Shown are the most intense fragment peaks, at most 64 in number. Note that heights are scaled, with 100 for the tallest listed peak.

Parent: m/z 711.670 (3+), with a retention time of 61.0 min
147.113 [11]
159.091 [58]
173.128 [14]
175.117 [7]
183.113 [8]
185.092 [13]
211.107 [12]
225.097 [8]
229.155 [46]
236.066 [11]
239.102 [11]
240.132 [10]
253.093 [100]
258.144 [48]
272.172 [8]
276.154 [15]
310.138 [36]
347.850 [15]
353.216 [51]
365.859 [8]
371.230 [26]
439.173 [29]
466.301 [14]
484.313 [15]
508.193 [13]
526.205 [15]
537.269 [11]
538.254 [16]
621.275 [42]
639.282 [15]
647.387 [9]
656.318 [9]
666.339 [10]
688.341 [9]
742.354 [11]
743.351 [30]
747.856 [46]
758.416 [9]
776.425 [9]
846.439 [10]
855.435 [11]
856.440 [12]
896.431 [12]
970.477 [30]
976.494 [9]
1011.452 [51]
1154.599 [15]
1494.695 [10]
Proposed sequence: DHWSIPSWIDTEKFDEK (near certain)
Modified residues: none
Calculated monoisotopic mass: 2131.9851 Da
Explained intensity: 52%
Backbone bonds with an ion: 10 of 16
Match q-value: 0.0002
From protein: Probable mannosyltransferase KTR3 (KTR3, P38130)
Position in protein: 153-169
Neutral mass: 2131.988 Da
Assignments: 147.113 y1, 276.154 y2, 538.254 y4, 666.339 y5, 896.431 y7, 1011.452 y8, 1494.695 y12, 747.856 y12(2+), 253.093 b2, 439.173 b3, 526.205 b4, 639.282 b5, 258.144 y2-18, 508.193 b4-18, 621.275 b5-18, 225.097 a2, 185.092 internal-PS, 159.091 W immonium

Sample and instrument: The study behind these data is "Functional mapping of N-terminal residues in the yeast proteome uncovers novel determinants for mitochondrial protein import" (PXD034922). Species of origin: Saccharomyces cerevisiae. Recorded for this sample: strain: BY4741; material: cells; genotype: MAK3-protein A tagged; treatment: bait Mak3p (NatC); extract: IgG affinity purification of translating ribosomes (sel-TRAP). Digestion was done with trypsin. Acquisition details: instrument Q Exactive, fragmentation HCD.